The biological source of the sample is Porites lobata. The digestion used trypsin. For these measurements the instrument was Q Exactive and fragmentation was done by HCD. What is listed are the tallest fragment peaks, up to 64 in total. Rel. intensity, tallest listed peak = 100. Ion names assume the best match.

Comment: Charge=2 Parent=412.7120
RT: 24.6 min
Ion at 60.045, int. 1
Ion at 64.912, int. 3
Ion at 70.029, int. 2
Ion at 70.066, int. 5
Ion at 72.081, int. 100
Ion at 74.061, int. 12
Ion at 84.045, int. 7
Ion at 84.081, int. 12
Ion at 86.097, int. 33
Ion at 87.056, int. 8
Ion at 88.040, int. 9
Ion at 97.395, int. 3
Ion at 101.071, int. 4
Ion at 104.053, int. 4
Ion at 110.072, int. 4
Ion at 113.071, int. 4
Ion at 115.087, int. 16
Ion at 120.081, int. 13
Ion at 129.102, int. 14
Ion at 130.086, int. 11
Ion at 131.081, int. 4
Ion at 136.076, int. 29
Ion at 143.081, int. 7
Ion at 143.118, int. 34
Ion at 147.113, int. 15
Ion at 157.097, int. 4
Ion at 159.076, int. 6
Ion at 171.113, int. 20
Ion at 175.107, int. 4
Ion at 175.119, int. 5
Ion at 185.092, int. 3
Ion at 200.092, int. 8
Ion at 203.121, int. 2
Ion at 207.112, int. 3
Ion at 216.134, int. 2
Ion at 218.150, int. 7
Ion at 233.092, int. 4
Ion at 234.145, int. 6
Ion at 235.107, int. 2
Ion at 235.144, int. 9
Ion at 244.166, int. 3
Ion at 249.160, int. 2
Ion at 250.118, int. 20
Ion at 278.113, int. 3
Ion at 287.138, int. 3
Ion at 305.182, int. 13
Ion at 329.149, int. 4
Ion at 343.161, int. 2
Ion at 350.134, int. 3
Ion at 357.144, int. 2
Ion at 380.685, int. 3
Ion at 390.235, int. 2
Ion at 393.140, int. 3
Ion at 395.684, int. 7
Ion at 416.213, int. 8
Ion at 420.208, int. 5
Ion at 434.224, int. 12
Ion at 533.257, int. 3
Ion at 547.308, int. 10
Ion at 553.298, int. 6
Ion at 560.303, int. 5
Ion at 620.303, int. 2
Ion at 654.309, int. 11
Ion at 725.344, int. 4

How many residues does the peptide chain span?
8 residues long.

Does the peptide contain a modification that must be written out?
Nope.

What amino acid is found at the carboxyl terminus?
Lysine [K].

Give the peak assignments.
147.113 [y1 +K], 234.145 [y2 +S], 305.182 [y3 +A], 420.208 [y4 +D], 654.309 [y6 +SF], 725.344 [y7 +A], 171.113 [b2 +VA], 129.102 [y1-H2O], 130.086 [y1-NH3], 216.134 [y2-H2O], 143.118 [a2], 131.081 [internal-AS-CO], 159.076 [internal-AS], 207.112 [internal-SF-CO], 235.107 [internal-SF], 350.134 [internal-SFD], 60.045 [immonium S], 72.081 [immonium V], 84.081 [immonium K-NH3], 88.040 [immonium D], 120.081 [immonium F]

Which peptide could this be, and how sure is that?
VASFDASK
ID confidence: 0.99